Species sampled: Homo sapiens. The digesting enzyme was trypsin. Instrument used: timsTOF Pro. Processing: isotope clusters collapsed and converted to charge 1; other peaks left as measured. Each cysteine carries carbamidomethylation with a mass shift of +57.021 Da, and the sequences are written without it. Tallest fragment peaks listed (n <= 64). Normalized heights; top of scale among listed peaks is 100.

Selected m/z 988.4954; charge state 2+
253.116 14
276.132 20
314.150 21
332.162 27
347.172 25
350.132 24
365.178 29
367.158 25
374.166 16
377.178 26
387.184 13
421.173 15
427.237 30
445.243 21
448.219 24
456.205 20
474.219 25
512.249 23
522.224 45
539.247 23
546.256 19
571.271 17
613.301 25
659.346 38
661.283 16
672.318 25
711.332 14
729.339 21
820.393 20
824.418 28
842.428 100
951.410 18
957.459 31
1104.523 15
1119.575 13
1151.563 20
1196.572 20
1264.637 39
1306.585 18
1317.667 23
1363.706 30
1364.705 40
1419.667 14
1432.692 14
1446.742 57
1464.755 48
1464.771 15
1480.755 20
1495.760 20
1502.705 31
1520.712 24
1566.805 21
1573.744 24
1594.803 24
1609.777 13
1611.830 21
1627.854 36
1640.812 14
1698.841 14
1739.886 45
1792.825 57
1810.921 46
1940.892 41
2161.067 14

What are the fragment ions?
1446.74 = b14-H2O, 1464.76 = b14, 1810.92 = b17, 1739.89 = b16, 1364.71 = b13 isotope, 1264.64 = b12, 659.35 = b6, 427.24 = b4-H2O, 1363.71 = b13, 365.18 = y3, 332.16 = b3, 613.30 = y5, 347.17 = y3-H2O, 1594.80 = b15-NH3, 448.22 = int(TFQA), 512.25 = y4, 1317.67 = y12, 1611.83 = b15, 314.15 = b3-H2O, 445.24 = b4, 1151.56 = b11, 1432.69 = y13

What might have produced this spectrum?
#1 IMSLVDPNHSGLVTFQAF | fairly high, 90%

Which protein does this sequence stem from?
Alpha-actinin-4 (ACTN4, O43707), residues 814 to 831.

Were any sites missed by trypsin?
No site was missed.

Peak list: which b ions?
b3, b4, b6, b11, b12, b13, b14, b15, b16 and b17.

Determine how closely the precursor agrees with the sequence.
By calculation the m/z is 988.5009, which means an error of -5.6 ppm.